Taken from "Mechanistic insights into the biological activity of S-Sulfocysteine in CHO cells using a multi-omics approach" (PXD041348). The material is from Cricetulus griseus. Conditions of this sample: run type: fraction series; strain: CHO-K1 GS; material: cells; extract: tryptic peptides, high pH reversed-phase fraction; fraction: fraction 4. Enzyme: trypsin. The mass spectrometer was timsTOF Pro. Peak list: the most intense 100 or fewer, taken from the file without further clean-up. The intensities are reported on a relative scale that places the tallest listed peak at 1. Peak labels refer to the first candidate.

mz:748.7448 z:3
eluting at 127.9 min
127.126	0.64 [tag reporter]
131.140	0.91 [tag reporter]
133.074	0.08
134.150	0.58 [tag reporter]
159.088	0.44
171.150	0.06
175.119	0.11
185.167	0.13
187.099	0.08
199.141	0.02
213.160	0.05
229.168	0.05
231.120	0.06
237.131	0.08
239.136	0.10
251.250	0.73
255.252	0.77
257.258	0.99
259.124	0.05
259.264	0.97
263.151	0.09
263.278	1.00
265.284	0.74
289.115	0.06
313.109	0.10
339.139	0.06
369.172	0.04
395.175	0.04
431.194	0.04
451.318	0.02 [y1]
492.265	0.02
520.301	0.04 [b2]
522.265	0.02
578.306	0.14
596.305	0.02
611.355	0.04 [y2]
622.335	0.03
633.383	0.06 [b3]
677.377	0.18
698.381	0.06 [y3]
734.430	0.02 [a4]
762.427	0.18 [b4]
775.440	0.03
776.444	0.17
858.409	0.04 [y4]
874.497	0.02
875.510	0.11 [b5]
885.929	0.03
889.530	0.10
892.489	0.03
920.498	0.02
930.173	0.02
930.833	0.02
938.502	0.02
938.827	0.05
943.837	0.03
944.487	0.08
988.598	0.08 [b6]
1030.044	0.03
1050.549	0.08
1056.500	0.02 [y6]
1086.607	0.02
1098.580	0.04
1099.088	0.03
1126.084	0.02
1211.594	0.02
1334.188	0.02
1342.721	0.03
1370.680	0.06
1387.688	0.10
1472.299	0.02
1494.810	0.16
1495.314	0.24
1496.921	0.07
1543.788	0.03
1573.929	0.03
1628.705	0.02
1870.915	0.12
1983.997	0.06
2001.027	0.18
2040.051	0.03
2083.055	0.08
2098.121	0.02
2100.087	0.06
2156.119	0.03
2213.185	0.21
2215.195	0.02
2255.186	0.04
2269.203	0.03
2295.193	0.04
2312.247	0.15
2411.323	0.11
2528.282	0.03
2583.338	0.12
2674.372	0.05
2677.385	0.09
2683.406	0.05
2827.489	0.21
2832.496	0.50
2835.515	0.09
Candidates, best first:
#1 (tmtpro)-SQLELLISPTC(cam)SC(cam)K(tmtpro), very likely, 90%